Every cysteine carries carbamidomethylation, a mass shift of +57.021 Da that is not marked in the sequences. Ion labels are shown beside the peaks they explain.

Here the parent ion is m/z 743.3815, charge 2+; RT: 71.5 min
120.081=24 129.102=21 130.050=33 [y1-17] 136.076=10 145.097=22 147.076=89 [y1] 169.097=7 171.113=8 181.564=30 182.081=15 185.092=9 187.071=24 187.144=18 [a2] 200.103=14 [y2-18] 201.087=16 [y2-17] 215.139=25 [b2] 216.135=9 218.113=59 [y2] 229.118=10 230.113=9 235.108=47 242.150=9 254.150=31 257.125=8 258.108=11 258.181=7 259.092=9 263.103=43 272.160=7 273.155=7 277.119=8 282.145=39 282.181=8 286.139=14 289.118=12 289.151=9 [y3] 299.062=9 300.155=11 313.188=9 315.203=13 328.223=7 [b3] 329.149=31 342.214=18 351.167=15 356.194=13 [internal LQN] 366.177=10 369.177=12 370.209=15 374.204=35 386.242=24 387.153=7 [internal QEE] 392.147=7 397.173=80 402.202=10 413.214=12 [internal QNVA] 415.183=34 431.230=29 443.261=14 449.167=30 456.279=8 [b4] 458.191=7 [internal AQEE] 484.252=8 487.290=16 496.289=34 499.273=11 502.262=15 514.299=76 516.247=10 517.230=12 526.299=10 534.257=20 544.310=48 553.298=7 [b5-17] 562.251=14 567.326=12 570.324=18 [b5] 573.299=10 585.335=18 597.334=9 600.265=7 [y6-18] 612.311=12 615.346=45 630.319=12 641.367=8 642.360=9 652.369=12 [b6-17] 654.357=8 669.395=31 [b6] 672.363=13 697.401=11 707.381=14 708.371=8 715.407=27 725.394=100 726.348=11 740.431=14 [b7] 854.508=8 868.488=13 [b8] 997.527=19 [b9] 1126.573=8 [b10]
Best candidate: TLLQNVAQEEAAAQ
Confidence: secure
Runners-up: none close
Modifications: none
Calculated monoisotopic mass: 1484.7471 Da
Precursor error: +0.9 ppm
Cleavages seen: 12 of 13
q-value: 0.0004
Organism: Homo sapiens

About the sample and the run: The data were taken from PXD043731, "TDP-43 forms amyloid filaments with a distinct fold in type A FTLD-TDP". Organism of origin: Homo sapiens. The study determines cryo-EM structures of assembled TDP-43 filaments from prefrontal cortex of individuals with type A FTLD-TDP. Mass spectrometry of the sarkosyl-insoluble, pronase-treated filament fraction was used to identify post-translational modifications of assembled TDP-43. The two runs are STAGE-tip fractions of chymotryptic digests; there is no control group. The proteins were cleaved with chymotrypsin. MS instrument: Orbitrap Eclipse | fragmentation: HCD.